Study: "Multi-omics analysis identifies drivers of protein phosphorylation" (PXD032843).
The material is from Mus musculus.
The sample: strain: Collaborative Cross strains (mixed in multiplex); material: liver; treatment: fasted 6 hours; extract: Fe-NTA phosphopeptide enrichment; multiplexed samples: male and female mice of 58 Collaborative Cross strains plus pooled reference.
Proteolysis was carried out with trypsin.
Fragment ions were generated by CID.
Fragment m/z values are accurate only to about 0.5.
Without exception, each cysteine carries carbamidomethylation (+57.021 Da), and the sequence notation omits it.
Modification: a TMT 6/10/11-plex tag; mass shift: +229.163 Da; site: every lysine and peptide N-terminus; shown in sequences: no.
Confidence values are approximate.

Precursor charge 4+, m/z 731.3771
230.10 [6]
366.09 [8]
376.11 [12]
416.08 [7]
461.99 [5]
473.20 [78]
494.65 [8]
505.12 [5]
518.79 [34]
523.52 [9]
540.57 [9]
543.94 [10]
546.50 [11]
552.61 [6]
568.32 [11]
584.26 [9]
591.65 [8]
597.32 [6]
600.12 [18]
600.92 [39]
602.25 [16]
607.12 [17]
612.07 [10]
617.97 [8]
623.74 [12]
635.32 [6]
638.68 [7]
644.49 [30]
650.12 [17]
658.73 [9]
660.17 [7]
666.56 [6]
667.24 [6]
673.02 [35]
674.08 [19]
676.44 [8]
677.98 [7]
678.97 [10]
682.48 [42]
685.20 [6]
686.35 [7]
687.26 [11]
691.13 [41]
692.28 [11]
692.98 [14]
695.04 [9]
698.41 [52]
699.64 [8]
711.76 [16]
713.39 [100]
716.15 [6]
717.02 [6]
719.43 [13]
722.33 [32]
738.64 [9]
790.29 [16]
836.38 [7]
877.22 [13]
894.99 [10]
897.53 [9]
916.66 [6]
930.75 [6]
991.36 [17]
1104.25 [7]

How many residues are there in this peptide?
The peptide has 23 residues.

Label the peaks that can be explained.
682.48 (b_16^3), 691.13 (y_5), 673.02 (b_10^2 or y_5-H2O), 518.79 (b_8-H3PO4^2), 644.49 (b_15^3), 607.12 (b_14^3 or b_9-H2O^2), 991.36 (y_8), 790.29 (y_6), 711.76 (b_17^3), 877.22 (y_7), 623.74 (b_10-H3PO4^2), 894.99 (y_15^2), 494.65 (b_11^3), 416.08 (y_3), 1104.25 (y_9), 677.98 (y_11^2), 461.99 (b_11-H3PO4^3)

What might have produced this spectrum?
{"GRPEQLGS[Phospho]PLHSSYLNSVFQLQR": 0.99}

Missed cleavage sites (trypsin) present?
None.

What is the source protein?
Zinc finger CCHC domain-containing protein 24 (Zcchc24, B2RVL6), residues 58 to 80.

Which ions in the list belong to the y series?
y3, y5, y6, y7, y8, y9, y11 and y15.

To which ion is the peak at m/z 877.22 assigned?
The signal at m/z 877.22 is annotated y_7: the last 7 residues (SVFQLQR), charge 1+.